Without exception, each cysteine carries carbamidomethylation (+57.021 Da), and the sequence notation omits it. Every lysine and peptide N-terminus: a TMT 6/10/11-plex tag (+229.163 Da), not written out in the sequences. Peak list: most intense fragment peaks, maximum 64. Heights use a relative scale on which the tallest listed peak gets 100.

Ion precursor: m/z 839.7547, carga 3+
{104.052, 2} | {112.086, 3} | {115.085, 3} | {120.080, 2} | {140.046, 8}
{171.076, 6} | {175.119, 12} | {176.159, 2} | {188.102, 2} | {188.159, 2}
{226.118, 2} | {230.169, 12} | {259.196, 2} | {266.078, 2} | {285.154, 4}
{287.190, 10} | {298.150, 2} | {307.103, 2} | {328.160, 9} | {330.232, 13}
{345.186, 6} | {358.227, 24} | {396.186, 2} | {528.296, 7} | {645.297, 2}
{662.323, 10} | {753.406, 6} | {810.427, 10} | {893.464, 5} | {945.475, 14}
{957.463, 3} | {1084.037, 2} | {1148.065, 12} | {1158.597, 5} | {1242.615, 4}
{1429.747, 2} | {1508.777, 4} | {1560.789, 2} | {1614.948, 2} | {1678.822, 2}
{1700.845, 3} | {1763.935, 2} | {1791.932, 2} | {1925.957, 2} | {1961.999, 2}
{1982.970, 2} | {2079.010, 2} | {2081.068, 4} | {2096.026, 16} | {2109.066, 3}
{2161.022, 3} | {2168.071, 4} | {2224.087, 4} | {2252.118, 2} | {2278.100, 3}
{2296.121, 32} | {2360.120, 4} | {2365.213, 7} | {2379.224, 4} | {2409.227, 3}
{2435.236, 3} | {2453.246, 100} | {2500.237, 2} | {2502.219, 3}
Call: GAP[+15.9949]GPQGM[+15.9949]MGLTGRP[+15.9949]GLP[+15.9949]GFP[+15.9949]GR, 0.70
Neutral mass: 2516.242 Da
Identified fragments:
{104.052, 2} immonium M | {112.086, 3} immonium R-NH3 | {115.085, 3} unassigned | {120.080, 2} immonium F | {140.046, 8} unassigned
{171.076, 6} unassigned | {175.119, 12} y1 | {176.159, 2} unassigned | {188.102, 2} unassigned | {188.159, 2} unassigned
{226.118, 2} unassigned | {230.169, 12} cleaved tag | {259.196, 2} a1 | {266.078, 2} unassigned | {285.154, 4} unassigned
{287.190, 10} b1 | {298.150, 2} unassigned | {307.103, 2} unassigned | {328.160, 9} y3-NH3 | {330.232, 13} a2
{345.186, 6} y3 | {358.227, 24} b2 | {396.186, 2} internal P[+15.9949]GPQ | {528.296, 7} b4 | {645.297, 2} y6-NH3
{662.323, 10} y6 | {753.406, 6} b6 | {810.427, 10} b7 | {893.464, 5} b8-CH4SO | {945.475, 14} y9
{957.463, 3} b8 | {1084.037, 2} unassigned | {1148.065, 12} unassigned | {1158.597, 5} y11 | {1242.615, 4} y12-NH3
{1429.747, 2} y14 | {1508.777, 4} b14-CH4SO | {1560.789, 2} y15 | {1614.948, 2} unassigned | {1678.822, 2} unassigned
{1700.845, 3} y17-CH4SO | {1763.935, 2} unassigned | {1791.932, 2} b17-CH4SO | {1925.957, 2} y19-CH4SO | {1961.999, 2} b19-CH4SO
{1982.970, 2} y20-CH4SO | {2079.010, 2} unassigned | {2081.068, 4} unassigned | {2096.026, 16} y21-CH4SO | {2109.066, 3} b20-CH4SO
{2161.022, 3} unassigned | {2168.071, 4} unassigned | {2224.087, 4} unassigned | {2252.118, 2} unassigned | {2278.100, 3} unassigned
{2296.121, 32} unassigned | {2360.120, 4} unassigned | {2365.213, 7} unassigned | {2379.224, 4} unassigned | {2409.227, 3} unassigned
{2435.236, 3} unassigned | {2453.246, 100} unassigned | {2500.237, 2} unassigned | {2502.219, 3} unassigned

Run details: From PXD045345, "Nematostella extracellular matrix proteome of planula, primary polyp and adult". This sample is of Nematostella vectensis origin. Sample details: material: decellularized mesoglea (extracellular matrix). Peptides were generated by digestion with trypsin. For these measurements the instrument was Q Exactive.